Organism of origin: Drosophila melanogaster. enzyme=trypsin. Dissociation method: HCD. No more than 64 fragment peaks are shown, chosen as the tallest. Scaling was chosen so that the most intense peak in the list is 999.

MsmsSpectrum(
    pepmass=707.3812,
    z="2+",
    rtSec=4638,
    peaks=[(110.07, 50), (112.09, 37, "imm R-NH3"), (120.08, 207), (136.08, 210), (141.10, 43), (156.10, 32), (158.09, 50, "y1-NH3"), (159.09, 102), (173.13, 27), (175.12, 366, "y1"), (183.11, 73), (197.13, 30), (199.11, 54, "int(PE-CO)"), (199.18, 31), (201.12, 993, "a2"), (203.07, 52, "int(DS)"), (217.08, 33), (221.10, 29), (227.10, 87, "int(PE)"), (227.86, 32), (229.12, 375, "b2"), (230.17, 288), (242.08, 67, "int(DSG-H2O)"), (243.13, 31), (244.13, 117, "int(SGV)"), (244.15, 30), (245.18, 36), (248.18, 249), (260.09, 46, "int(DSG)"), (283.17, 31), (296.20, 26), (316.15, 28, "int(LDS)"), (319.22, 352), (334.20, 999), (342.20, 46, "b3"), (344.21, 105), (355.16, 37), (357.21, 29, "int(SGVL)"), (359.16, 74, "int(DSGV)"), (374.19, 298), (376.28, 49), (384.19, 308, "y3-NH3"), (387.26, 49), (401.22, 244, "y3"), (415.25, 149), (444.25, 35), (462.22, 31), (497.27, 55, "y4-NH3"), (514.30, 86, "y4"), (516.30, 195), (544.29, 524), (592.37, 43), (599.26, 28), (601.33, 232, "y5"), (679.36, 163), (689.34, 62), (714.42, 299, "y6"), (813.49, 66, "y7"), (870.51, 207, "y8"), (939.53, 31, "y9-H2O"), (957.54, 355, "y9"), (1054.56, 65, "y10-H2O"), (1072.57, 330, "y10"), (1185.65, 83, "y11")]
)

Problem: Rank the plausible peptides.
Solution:
- DLLDSGVLSLPER, 99%